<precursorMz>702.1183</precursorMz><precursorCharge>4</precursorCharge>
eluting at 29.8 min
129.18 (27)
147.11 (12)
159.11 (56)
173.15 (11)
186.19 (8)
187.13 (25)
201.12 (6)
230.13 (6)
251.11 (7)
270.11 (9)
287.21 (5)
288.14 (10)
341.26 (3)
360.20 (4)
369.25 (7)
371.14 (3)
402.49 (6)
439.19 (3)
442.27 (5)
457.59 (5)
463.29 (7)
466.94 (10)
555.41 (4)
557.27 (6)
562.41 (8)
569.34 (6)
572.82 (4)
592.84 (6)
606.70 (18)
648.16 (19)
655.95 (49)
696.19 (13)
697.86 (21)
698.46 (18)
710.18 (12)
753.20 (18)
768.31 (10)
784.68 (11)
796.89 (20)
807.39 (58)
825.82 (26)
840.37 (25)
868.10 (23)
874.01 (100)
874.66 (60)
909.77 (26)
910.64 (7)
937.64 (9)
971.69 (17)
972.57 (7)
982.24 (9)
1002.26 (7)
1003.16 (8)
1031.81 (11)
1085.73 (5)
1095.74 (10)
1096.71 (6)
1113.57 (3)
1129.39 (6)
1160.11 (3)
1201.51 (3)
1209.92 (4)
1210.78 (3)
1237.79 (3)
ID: SVTVTQKVEEHEETFEEKLVSTKK
Chance of being right: 99%
PTMs: none
Molecular formula: C122H201N31O44
Monoisotopic mass: 2804.4444 Da
Precursor error: -0.1 ppm
Share of listed intensity explained: 48%
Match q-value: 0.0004
Taxon: Mus musculus
Peaks accounted for:
147.11,y1
463.29,y4
562.41,y5
402.49,y7²⁺
466.94,y8²⁺
784.68,y13²⁺
982.24,y16²⁺
1031.81,y17²⁺
1095.74,y18²⁺
807.39,y20³⁺
840.37,y21³⁺
874.01,y22³⁺
187.13,b2
288.14,b3
937.64,b16²⁺
1002.26,b17²⁺
129.18,y1-H2O
270.11,b3-H2O
369.25,b4-H2O
1113.57,b19-H2O²⁺
159.11,a2
697.86,precursor-H2O⁴⁺

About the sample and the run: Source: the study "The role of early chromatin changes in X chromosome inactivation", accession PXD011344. Biological source: Mus musculus. Recorded for this sample: strain: TX1072 female embryonic stem cell line or derived clone; material: embryonic stem cell nuclear extract; extract: anti-FLAG immunoprecipitation, on-bead digest. Peptides were generated by digestion with trypsin. Acquisition: HCD on Orbitrap Fusion. The fragment scans are low resolution (about ±0.5 m/z).